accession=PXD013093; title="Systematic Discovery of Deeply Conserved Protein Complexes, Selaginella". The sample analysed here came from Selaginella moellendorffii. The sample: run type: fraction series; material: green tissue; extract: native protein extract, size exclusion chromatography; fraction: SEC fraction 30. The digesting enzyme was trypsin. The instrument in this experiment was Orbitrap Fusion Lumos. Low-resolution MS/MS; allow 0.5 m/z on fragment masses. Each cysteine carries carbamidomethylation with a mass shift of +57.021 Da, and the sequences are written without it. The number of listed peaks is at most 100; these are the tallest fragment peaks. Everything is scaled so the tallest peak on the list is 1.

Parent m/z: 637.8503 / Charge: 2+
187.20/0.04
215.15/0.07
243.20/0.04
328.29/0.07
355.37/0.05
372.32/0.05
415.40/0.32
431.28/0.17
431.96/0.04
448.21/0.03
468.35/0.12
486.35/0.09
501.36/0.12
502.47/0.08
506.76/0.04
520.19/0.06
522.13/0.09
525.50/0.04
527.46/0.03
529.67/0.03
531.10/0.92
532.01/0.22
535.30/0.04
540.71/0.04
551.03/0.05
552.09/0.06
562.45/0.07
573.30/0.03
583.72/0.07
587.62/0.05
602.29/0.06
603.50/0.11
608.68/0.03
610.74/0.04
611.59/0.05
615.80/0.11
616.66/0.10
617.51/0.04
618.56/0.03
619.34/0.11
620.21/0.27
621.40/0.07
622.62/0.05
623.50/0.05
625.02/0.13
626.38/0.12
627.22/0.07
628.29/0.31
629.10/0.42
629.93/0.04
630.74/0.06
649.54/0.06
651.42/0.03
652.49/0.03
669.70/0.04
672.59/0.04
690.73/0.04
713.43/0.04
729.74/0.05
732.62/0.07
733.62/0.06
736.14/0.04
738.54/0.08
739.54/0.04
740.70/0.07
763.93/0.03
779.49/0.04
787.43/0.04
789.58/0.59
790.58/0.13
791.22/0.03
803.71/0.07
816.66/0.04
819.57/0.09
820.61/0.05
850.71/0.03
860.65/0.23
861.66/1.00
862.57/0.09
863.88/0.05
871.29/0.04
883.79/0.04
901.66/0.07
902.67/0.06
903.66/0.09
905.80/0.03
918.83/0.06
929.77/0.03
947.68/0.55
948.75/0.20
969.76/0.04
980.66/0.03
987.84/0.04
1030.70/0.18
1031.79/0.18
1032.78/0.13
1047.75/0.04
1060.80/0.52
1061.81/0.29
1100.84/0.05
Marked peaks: 603.50 y5, 732.62 y6 +E, 789.58 y7 +G, 860.65 y8 +A, 947.68 y9 +S, 1060.80 y10 +I, 531.10 y10 2+, 328.29 b3 +TII, 415.40 b4 +S, 486.35 b5 +A, 672.59 b7 +GE, 1100.84 b11, 522.13 y10-H2O 2+, 468.35 b5-H2O, 525.50 b6-H2O, 629.10 prec-H2O 2+, 790.58 y7 isotope, 948.75 y9 isotope, 1061.81 y10 isotope
Peptide matches:
  TIISAGEDTVIR (confidence 0.99)
Modifications: none
Chemical formula: C54H95N15O20
Error: -1.4 ppm
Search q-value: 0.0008
Taxon: Selaginella moellendorffii
Residues the ladder does not order: T1-I2, D8-I11